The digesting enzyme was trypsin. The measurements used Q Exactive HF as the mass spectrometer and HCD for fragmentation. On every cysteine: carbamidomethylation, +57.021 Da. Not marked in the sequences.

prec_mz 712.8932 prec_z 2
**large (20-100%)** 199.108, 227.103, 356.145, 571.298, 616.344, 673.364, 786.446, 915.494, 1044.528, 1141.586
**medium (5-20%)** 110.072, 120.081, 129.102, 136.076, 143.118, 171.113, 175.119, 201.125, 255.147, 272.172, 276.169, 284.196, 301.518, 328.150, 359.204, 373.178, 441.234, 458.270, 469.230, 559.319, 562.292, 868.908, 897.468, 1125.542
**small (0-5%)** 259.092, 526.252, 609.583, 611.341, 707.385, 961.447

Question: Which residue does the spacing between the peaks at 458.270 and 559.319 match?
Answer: Delta = 101.049; match: threonine (T) (residue mass 101.048).

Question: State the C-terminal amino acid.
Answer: Arginine [R].

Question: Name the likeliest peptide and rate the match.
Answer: LGLPEEIGGTVSPR, 0.99

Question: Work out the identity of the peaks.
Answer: y1 +R 175.119, y2 +P 272.172, y3 +S 359.204, y4 +V 458.270, y5 +T 559.319, y6 +G 616.344, y7 +G 673.364, y8 +I 786.446, y9 +E 915.494, y10 +E 1044.528, y11 +P 1141.586, y11++ 571.298, b2 +LG 171.113, b3 +L 284.196, y2-NH3 255.147, y11-H2O++ 562.292, a2 143.118, int(PE-CO) 199.108, int(TV) 201.125, int(PE) 227.103, int(EE) 259.092, int(PEE) 356.145, int(LPEE) 469.230, int(PEEIG) 526.252